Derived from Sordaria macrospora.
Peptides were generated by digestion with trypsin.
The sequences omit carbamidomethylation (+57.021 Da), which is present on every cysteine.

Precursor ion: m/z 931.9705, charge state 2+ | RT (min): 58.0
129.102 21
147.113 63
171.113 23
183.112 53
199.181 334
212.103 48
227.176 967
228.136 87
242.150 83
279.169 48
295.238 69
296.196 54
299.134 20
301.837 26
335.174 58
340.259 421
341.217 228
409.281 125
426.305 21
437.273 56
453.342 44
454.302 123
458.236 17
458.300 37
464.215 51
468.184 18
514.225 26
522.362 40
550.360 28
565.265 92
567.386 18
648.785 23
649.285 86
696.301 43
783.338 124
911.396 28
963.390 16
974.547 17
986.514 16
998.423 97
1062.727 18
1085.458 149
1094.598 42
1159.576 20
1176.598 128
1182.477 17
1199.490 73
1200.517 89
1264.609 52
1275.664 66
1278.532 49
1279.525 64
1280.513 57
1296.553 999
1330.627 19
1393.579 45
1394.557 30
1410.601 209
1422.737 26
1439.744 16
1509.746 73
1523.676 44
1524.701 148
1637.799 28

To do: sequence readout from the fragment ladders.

The 2+ precursor at m/z 931.9705 corresponds to a neutral mass of 1861.926 Da.

y ions, from the C-terminus, starting at water plus a proton (19.018):
y1 147.113: +128.095 = K
y3 335.174: +188.061 = maybe G + M, or S + T; order not shown
y4 464.215: +129.041 = E
y5 565.265: +101.050 = T
y6 696.301: +131.036 = M
y7 783.338: +87.037 = S
y8 911.396: +128.058 = Q
y9 998.423: +87.027 = S
y10 1085.458: +87.035 = S
y11 1199.490: +114.032 = N
y12 1296.553: +97.063 = P
y13 1410.601: +114.048 = N
y14 1523.676: +113.075 = L/I
Whole peptide (MH+) minus the last y ion: 339.26 = unidentified residues

We read the b series from the N-terminus, starting from a proton (1.007):
b2 227.176: +226.169 = a mass that would fit L/I + L/I
b3 340.259: +113.083 = L/I
b4 453.342: +113.083 = L/I
b5 567.386: +114.044 = N

Together the steps give [gap 226.169]LLNPNSSQSMTE[gap 188.061]K, with each open stretch written as its mass. Mass does not tell L from I, so L stands for either.

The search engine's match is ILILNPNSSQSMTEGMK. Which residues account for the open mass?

226.169 = IL (calculated 226.168)
188.061 = GM (calculated 188.062)
The peptide's calculated mass is 1861.928 Da.

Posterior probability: 99%
Ion assignments: 129.102 is y1-H2O, 147.113 is y1, 199.181 is a2, 212.103 is internal-NP, 227.176 is b2, 228.136 is internal-LN, 299.134 is internal-PNS, 335.174 is y3, 340.259 is b3, 341.217 is internal-ILN, 453.342 is b4, 454.302 is internal-LILN, 464.215 is y4, 514.225 is internal-PNSSQ, 550.360 is b5-NH3, 565.265 is y5, 567.386 is b5, 648.785 is y12++, 696.301 is y6, 783.338 is y7, 911.396 is y8, 998.423 is y9, 1085.458 is y10, 1182.477 is y11-NH3, 1199.490 is y11, 1278.532 is y12-H2O, 1279.525 is y12-NH3, 1296.553 is y12, 1393.579 is y13-NH3, 1410.601 is y13, 1523.676 is y14